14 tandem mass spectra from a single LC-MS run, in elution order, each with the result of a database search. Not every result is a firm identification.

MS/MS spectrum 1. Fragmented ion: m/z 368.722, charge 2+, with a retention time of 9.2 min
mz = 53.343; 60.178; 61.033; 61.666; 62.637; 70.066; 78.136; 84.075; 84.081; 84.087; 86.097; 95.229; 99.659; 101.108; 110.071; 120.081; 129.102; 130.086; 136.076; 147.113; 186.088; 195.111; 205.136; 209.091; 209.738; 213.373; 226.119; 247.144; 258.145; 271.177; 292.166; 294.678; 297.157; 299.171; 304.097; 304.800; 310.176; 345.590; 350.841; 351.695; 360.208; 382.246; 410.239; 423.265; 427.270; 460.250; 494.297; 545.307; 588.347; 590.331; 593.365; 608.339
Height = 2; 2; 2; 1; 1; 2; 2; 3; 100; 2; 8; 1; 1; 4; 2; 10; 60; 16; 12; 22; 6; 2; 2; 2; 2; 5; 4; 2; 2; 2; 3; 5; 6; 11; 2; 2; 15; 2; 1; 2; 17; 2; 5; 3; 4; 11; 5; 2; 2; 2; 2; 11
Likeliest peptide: unassigned

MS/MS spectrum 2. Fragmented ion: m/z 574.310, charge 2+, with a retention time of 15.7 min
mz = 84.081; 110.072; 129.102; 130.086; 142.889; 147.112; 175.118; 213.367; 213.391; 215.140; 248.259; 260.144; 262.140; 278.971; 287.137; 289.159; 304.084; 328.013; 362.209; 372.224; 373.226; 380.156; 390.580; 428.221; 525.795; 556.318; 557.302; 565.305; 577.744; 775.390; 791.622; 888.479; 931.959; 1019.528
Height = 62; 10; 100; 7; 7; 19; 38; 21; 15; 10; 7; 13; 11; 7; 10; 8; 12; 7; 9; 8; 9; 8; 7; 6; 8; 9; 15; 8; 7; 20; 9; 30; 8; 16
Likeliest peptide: KMIADQAAATK
How sure: fairly high
Other contenders: none
Marked peaks: 129.102 y1-18, 84.081 imm K-17, 888.479 y9, 775.390 y8, 147.112 y1, 1019.528 y10, 260.144 b2, 373.226 b3, 372.224 y4-18, 565.305 p-18^2+, 130.086 y1-17

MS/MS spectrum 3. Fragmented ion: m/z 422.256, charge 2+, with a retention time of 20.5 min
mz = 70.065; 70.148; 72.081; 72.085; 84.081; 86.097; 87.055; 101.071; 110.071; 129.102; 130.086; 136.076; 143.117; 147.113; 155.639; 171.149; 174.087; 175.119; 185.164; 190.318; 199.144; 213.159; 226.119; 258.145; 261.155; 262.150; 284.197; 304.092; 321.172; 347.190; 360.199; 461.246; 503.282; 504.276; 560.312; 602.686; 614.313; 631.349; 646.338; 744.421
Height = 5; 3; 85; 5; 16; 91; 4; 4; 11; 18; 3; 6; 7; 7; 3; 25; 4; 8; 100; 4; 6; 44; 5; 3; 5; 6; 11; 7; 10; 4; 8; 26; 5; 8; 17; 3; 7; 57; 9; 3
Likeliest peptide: LVAVTGQR
How sure: medium
Other contenders: none
Marked peaks: 185.164 a2, 86.097 imm L/I, 72.081 imm V, 631.349 y6, 213.159 b2, 461.246 y4, 560.312 y5, 284.197 b3, 360.199 y3, 175.119 y1, 101.071 imm Q, 258.145 int VTG

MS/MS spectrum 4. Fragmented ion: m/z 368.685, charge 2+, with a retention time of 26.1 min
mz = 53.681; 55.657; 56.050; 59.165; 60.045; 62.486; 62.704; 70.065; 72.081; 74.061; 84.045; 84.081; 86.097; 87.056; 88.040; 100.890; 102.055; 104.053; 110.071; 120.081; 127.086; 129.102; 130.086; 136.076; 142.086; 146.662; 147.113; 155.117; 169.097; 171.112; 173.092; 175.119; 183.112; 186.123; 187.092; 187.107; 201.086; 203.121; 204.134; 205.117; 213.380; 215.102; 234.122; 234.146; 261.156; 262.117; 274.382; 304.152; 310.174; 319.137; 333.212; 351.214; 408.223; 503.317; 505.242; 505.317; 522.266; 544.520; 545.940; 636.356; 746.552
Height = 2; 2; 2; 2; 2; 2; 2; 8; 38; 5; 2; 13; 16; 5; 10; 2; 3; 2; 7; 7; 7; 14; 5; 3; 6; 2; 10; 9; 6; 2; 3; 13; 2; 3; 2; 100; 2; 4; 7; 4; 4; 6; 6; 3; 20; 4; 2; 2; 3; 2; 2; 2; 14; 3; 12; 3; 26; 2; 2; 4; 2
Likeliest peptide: DVNFGGK
How sure: fairly high
Other contenders: none
Marked peaks: 187.107 a2, 72.081 imm V, 522.266 y5, 261.156 y3, 129.102 y1-18, 408.223 y4, 84.081 imm K-17, 505.242 y5-17, 147.113 y1, 88.040 a1, 204.134 y2, 120.081 imm F, 215.102 b2, 234.122 int NF-28, 130.086 y1-17, 87.056 imm N, 262.117 int NF, 186.123 y2-18, 319.137 int NFG

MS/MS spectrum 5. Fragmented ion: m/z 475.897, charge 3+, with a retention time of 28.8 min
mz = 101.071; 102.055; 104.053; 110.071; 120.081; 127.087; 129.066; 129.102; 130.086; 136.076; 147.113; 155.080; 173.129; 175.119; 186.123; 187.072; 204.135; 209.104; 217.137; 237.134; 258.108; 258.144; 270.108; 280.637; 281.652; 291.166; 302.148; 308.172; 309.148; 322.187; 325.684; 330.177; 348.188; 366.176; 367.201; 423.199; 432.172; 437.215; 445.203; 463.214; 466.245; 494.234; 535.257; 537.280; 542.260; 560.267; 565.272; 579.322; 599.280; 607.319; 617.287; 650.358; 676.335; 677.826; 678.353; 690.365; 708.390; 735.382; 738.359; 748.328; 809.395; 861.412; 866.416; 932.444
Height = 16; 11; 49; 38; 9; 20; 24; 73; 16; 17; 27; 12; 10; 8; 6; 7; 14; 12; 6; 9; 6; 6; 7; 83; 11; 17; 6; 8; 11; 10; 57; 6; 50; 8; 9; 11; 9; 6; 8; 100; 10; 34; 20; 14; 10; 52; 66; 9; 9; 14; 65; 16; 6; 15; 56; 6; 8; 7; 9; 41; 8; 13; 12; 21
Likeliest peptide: no confident match

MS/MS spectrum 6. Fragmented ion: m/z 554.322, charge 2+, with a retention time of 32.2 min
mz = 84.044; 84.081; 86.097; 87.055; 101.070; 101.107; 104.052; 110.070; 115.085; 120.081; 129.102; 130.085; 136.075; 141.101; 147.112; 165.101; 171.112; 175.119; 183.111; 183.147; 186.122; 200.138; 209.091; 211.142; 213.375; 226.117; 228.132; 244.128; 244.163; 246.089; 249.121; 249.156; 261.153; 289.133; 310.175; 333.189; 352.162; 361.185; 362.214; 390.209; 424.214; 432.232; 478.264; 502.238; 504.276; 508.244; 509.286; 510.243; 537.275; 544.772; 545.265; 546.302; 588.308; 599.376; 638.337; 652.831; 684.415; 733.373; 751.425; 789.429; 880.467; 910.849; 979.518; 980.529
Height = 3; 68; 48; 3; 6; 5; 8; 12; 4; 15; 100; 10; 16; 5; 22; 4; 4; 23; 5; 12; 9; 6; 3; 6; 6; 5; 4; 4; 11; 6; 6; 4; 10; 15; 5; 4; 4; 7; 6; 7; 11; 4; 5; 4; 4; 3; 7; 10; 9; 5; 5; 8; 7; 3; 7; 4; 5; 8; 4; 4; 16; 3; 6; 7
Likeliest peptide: KVELTLYNK
How sure: fairly high
Other contenders: none
Marked peaks: 129.102 y1-18, 84.081 imm K-17, 86.097 imm L/I, 147.112 y1, 136.075 imm Y, 880.467 y7, 424.214 y3, 261.153 y2, 130.085 y1-17, 638.337 y5, 211.142 b2-17, 684.415 b6, 101.107 a1, 751.425 y6, 244.128 y2-17, 87.055 imm N, 84.044 imm E-18

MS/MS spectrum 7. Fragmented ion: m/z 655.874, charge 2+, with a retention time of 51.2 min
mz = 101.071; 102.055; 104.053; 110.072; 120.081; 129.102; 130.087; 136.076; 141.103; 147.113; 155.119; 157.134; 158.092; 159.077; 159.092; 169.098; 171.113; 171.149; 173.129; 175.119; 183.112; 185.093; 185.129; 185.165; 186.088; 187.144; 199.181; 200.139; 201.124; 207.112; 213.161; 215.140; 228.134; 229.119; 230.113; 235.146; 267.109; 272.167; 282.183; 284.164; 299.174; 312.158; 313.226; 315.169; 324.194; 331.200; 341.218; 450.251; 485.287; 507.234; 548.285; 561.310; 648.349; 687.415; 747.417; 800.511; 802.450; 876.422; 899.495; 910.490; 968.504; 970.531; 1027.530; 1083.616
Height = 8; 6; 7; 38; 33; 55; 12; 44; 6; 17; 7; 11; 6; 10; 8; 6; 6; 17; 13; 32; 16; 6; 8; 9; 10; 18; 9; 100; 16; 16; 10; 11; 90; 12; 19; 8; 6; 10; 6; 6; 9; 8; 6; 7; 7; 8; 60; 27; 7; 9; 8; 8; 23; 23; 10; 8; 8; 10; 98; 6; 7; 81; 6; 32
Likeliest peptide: NLIAPDNTLAIR
How sure: fairly high
Other contenders: none
Marked peaks: 200.139 a2, 899.495 y8, 228.134 b2, 970.531 y9, 341.218 b3, 175.119 y1, 1083.616 y10, 450.251 y8^2+, 687.415 y6, 187.144 int TL-28, 215.140 int TL, 157.134 int IA-28, 185.129 int IA, 324.194 b3-17, 282.183 int IAP, 169.098 int AP, 313.226 a3, 141.103 int AP-28, 158.092 y1-17

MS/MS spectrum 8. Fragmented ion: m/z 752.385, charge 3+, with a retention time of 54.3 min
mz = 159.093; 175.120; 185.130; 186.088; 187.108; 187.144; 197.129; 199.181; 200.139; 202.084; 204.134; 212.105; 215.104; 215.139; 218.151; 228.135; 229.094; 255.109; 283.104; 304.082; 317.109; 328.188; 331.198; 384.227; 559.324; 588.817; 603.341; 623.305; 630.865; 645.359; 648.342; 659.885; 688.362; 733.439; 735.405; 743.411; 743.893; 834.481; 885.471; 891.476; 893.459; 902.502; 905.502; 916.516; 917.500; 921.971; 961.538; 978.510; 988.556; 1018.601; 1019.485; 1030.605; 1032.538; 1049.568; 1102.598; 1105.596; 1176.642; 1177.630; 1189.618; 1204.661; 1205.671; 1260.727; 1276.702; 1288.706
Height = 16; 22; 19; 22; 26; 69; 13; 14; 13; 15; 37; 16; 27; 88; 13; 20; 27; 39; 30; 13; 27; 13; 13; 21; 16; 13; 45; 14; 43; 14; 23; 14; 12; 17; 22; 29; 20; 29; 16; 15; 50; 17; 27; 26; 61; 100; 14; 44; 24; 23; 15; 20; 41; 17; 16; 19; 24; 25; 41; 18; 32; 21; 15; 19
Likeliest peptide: GNGALGPADSLEGRPLGNDFIGK
How sure: low
Other contenders: none
Marked peaks: 921.971 y18^2+, 893.459 y17^2+, 978.510 y19^2+, 204.134 y2, 283.104 b4-17, 229.094 b3, 187.108 y2-17

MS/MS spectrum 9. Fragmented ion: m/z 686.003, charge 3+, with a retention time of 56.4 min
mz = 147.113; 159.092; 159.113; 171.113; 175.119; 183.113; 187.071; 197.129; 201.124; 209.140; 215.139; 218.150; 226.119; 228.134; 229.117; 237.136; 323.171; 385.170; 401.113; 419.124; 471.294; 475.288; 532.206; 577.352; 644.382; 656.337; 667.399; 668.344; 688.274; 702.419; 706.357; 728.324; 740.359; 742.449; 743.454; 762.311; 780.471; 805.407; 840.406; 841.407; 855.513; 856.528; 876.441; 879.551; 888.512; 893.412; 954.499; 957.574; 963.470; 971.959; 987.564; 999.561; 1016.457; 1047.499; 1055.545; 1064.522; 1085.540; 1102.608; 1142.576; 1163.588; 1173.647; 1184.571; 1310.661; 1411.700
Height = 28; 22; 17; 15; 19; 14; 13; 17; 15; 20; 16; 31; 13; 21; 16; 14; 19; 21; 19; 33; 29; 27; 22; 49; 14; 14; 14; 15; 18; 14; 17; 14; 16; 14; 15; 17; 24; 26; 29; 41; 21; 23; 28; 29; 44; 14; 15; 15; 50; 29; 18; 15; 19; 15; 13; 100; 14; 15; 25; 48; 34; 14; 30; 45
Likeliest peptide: INGMDITFVTSANTDKEAK isolated at M+1
How sure: fairly high
Other contenders: none
Marked peaks: 1064.522 y10, 963.470 y9, 1163.588 y11, 1411.700 y13, 218.150 y2, 1310.661 y12, 147.113 y1, 876.441 y8, 475.288 y4, 805.407 y7, 228.134 b2, 706.357 y13^2+, 201.124 y2-17, 1047.499 y10-17, 728.324 b7-17

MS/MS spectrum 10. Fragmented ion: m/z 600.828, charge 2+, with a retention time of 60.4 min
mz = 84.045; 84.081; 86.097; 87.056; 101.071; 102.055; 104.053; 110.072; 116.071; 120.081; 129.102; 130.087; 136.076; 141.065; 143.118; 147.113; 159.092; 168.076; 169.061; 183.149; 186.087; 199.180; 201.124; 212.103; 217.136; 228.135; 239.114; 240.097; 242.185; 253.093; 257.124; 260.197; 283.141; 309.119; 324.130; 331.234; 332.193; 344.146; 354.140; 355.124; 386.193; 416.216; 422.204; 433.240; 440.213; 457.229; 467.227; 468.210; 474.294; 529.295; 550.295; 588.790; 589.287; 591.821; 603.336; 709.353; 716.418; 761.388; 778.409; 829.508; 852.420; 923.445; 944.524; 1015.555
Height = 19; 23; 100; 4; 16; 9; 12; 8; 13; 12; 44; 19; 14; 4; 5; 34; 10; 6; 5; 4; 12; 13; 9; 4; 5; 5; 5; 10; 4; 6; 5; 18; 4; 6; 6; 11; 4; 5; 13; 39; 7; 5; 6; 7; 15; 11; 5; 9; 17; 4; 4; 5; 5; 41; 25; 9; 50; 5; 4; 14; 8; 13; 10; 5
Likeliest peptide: no confident match

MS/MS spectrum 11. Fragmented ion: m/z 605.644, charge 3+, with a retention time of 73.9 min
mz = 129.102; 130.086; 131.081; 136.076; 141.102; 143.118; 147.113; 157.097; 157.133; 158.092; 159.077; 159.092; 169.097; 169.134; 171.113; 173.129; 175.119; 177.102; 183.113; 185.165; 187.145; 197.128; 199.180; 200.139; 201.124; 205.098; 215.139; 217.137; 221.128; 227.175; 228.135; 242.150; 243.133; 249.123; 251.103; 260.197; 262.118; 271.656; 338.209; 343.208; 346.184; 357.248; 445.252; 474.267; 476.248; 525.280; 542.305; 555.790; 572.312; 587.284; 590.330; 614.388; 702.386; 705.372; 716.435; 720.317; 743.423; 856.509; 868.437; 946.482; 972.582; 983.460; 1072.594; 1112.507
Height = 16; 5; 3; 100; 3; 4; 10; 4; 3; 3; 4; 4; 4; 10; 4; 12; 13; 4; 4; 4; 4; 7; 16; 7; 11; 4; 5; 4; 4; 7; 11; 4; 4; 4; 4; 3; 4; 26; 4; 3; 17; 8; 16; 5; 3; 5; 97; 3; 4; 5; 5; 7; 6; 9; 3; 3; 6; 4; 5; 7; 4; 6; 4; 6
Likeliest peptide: LFFVMPNGEVKQYDK
How sure: very low
Other contenders: GIGHTEFKDSSLGEIPK - very low
The evidence is split between these peptides.
Marked peaks, assuming the first: 136.076 imm Y, 129.102 y1-18, 147.113 y1, 130.086 y1-17

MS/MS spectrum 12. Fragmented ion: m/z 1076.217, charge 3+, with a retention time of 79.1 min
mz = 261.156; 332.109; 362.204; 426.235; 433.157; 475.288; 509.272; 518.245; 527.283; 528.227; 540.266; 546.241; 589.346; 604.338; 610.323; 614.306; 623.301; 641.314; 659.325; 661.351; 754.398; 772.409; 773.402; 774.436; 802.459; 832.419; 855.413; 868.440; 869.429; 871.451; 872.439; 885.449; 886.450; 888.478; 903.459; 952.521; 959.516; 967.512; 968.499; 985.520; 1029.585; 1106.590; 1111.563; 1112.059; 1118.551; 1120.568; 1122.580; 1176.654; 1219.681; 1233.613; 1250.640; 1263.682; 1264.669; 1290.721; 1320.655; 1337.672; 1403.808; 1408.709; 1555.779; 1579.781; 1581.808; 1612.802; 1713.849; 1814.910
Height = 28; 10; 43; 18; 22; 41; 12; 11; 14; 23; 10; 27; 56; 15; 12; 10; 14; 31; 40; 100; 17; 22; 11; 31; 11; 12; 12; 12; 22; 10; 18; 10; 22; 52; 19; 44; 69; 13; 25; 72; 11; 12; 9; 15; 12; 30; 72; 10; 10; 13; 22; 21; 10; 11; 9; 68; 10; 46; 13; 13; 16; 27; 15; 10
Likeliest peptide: none found
Some peaks fit a peptide that may have been co-isolated: RPGNVLSIDPGLALNQGNFSFNLNVPFAVR, charge 3, m/z 1076.24; its peaks: 589.346 y5, 802.459 y7, 952.521 b9, 1029.585 y9, 1106.590 b11, 1176.654 y10, 1219.681 b12, 1263.682 y11, 1290.721 b13, 1403.808 b14, 1581.808 y14

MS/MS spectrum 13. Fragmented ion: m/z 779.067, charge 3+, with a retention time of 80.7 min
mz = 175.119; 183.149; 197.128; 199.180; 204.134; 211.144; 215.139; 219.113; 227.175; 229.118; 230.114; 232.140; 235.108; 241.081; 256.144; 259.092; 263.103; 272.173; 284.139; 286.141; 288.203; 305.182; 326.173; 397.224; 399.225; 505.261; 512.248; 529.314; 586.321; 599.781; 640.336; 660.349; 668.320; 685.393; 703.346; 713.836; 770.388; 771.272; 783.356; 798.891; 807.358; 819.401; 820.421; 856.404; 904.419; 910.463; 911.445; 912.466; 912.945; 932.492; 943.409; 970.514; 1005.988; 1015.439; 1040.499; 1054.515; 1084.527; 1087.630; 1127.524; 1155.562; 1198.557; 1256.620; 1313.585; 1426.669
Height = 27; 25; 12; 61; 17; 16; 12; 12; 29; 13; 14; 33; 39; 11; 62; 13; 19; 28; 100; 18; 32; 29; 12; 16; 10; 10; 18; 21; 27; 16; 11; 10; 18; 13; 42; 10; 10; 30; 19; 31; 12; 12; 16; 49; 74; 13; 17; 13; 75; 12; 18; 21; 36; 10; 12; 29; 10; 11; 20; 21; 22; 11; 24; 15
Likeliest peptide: ELGLDAVNPMQTDLVDYVKSK
How sure: low
Other contenders: none
Marked peaks: 1040.499 b10, 819.401 y14^2+, 215.139 a2

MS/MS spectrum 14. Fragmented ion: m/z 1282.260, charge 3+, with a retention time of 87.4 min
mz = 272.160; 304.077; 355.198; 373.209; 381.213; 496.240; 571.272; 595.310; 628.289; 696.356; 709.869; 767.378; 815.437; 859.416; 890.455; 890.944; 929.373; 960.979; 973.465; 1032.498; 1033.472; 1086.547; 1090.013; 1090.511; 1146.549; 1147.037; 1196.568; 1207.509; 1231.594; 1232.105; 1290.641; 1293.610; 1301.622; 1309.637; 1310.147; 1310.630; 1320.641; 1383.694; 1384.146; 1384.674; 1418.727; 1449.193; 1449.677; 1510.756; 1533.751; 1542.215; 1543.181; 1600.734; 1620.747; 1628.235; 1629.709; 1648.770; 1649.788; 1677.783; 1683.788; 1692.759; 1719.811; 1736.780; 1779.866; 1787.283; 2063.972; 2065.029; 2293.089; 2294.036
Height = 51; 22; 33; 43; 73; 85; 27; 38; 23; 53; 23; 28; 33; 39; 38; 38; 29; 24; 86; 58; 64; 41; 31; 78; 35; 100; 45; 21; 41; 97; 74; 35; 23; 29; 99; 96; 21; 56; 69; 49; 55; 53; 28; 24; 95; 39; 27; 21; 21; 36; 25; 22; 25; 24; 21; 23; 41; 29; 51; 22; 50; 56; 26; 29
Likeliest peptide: TGITSEGDGEM(ox)FGVAVNNGSSIADDKGFVNYTVDFSK
How sure: fairly high
Other contenders: none
Marked peaks: 973.465 y8, 496.240 y4, 381.213 y3, 696.356 y6, 272.160 b3, 373.209 b4, 859.416 y7, 595.310 y5, 355.198 b4-18, 929.373 b10-18, 1736.780 y33^2+, 1449.677 y27^2+, 571.272 b6-18, 628.289 b7-18, 1787.283 y34^2+

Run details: The sample was taken from Maribacter sp. MAR_2009_72. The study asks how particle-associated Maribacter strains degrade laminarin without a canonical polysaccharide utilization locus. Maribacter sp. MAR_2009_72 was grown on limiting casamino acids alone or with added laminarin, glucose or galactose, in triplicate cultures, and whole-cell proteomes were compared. Conditions of this sample: strain: MAR_2009_72 (DSM 29384); material: cells; medium: HaHa_100V with 0.3 g/L casamino acids; treatment: galactose; dose: 2 g/L; time: harvest at OD600 0.25. Proteolytic enzyme: trypsin. The spectra come from Q Exactive HF, and fragmentation was by HCD.